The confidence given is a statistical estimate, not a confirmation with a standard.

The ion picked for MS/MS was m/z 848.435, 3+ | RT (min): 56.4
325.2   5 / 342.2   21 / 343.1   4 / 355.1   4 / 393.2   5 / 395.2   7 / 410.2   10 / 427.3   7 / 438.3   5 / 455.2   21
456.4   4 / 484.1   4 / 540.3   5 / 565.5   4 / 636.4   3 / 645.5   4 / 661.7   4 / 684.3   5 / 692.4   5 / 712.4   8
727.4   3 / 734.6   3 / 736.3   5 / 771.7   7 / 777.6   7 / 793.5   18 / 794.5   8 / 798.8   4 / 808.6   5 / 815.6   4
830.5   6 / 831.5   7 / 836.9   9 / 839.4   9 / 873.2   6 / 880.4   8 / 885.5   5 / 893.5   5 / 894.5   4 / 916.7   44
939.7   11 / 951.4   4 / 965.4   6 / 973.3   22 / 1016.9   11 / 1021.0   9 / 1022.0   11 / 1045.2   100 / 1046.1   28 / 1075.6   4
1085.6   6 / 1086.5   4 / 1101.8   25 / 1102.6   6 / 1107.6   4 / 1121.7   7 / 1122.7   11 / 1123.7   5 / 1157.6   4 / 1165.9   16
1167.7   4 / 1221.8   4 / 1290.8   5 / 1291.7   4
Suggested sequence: VNQIGSLSETIDAVELAHRN(deam)GYR
Conf.: low
Other contenders: none in contention
Annotated peaks: 395.2 y3; 808.6 y14 2+; 873.2 y15 2+; 916.7 y16 2+; 973.3 y17 2+; 1016.9 y18 2+; 1045.2 y19 2+; 1101.8 y20 2+; 1165.9 y21 2+; 342.2 b3; 455.2 b4; 712.4 b7; 939.7 b18 2+; 456.4 b4 13C

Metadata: In terms of species, the sample is from Cutibacterium granulosum DSM 20700. Enzyme: trypsin. Spectra were recorded on Orbitrap Fusion Lumos using CID fragmentation. MS2 resolution: low (0.5 m/z tolerance).